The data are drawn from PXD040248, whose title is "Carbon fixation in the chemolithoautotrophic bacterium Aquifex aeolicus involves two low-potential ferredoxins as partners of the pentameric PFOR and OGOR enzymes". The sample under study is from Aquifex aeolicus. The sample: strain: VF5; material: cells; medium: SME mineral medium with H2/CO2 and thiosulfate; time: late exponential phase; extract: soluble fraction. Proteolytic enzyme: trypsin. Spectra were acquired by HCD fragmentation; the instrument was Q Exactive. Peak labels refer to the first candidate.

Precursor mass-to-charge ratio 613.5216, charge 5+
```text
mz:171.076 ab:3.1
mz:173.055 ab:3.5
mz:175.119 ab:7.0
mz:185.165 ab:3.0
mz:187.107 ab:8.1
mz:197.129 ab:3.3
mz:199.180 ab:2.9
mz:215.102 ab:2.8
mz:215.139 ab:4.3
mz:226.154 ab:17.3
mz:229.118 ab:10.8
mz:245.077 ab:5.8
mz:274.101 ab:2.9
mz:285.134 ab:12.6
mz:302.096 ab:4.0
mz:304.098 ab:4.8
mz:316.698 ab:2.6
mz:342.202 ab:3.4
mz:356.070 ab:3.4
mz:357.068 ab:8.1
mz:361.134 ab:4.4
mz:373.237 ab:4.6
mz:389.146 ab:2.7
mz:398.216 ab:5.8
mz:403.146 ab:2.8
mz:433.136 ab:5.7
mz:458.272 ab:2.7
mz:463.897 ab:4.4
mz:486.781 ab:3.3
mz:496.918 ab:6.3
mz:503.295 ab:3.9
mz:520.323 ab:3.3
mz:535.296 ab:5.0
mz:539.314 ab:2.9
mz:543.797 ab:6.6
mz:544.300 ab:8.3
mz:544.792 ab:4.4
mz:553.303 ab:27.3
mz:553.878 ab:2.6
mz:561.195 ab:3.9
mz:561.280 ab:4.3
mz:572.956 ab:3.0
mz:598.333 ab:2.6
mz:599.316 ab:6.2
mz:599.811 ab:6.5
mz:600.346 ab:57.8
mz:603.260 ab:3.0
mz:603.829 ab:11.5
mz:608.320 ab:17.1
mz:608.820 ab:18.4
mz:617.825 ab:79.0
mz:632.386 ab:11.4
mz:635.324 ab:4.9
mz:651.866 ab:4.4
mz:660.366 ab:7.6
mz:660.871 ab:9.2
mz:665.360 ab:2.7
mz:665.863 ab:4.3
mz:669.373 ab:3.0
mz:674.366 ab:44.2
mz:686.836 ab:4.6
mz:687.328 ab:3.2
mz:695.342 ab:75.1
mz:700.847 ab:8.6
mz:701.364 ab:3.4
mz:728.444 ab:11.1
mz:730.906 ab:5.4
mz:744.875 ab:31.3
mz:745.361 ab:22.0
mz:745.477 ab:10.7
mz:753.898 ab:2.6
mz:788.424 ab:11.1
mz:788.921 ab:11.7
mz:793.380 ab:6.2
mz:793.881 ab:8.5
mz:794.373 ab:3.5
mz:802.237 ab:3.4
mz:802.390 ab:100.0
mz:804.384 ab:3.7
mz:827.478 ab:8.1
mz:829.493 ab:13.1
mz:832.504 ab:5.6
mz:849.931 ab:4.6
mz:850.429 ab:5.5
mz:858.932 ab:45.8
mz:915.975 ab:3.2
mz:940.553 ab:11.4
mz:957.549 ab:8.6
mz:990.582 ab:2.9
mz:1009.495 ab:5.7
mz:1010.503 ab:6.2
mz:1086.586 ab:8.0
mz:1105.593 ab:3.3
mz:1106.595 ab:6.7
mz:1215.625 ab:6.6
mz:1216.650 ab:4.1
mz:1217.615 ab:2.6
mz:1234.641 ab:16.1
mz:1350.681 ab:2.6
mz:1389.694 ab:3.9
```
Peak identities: y1 175.12 | y4 503.30 | y5 600.35 | y6 728.44 | y7 829.49 | y8 957.55 | y9 1086.59 | y9²⁺ 543.80 | y10 1215.63 | y10²⁺ 608.32 | y11 1389.69 | y11²⁺ 695.34 | y11³⁺ 463.90 | y12²⁺ 744.88 | y12³⁺ 496.92 | y13²⁺ 802.39 | y14²⁺ 858.93 | y14³⁺ 572.96 | b2 226.15 | b6 632.39 | b6²⁺ 316.70 | b7 745.48 | b7²⁺ 373.24 | b8 832.50 | b10 990.58 | b11 1105.59 | b11²⁺ 553.30 | b12 1234.64 | b12²⁺ 617.83 | b13²⁺ 674.37 | b14²⁺ 730.91 | b15²⁺ 788.42 | y10-H2O²⁺ 599.32 | y10-NH3²⁺ 599.81 | y11-NH3²⁺ 686.84 | y13-H2O²⁺ 793.38 | y13-NH3²⁺ 793.88 | y14-H2O²⁺ 849.93 | y14-NH3²⁺ 850.43 | b9-H2O²⁺ 458.27 | b10-H2O²⁺ 486.78 | b11-H2O²⁺ 544.30 | b11-NH3²⁺ 544.79 | b12-NH3 1217.62 | b12-H2O²⁺ 608.82 | b13-H2O²⁺ 665.36 | b13-NH3²⁺ 665.86 | b17-H2O²⁺ 915.98 | GD internal 173.06 | DV-CO internal 187.11 | DV internal 215.10 | LD internal 229.12 | DE internal 245.08 | TGD internal 274.10 | GDE internal 302.10 | C(+71.04)E internal 304.10 | ILD internal 342.20 | STGD internal 361.13 | DVC(+71.04) internal 389.15 | TGDE internal 403.15 | C(+71.04)EE internal 433.14 | C(+71.04)EEQ internal 561.20 | b15²⁺ iso1 788.92
Proposed peptide: KPHVGILSTGDEILDVC(+71.04)EEQTKPSQIR (0.90)
Modifications: propionamide on C17 | Molecular formula: C131H219N37O45S | Error: +0.3 ppm | Backbone bonds with an ion: 19 of 26 | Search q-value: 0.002 | Source protein: Molybdopterin molybdenumtransferase (moeA1, O66448) | Position in protein: 174-200 | Taxon: Aquifex aeolicus | Residues whose order the peaks leave open: K1-P2, H3-I6, T9-G10, S24-I26